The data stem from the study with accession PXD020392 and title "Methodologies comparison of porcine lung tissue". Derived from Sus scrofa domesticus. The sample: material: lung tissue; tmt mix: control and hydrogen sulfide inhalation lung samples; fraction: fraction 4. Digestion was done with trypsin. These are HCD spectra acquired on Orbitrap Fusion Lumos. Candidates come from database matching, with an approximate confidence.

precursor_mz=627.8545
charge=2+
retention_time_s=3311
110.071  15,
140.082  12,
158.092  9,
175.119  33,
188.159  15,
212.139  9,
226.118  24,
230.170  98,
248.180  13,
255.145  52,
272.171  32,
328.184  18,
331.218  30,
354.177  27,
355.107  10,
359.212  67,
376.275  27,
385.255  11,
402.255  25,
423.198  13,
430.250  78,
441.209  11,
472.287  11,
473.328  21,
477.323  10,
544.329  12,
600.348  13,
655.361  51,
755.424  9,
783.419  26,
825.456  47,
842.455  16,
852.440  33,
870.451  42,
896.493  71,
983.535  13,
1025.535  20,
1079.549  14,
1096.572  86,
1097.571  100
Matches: {"[TMT6plex]-EAPQQSLPR": "near certain, 99%"}
Chemical formula: C51[13C]4H92N15[15N]O17
Precursor error: +1.1 ppm
Bond coverage: 7 of 8
Precursor neutral mass: 1253.694 Da
Assigned peaks:
- y1, 175.12
- y2, 272.17
- y3, 385.26
- y4, 472.29
- y5, 600.35
- y7, 825.46
- y8, 896.49
- b1, 359.21
- b2, 430.25
- b4, 655.36
- b5, 783.42
- b6, 870.45
- b7, 983.54
- y1-NH3, 158.09
- y2-NH3, 255.15
- b6-H2O, 852.44
- a1, 331.22
- a2, 402.26
- a5, 755.42
- a6, 842.46
- internal-PQ, 226.12
- internal-PQQ, 354.18
- internal-PQQS, 441.21
- intact tag, 230.17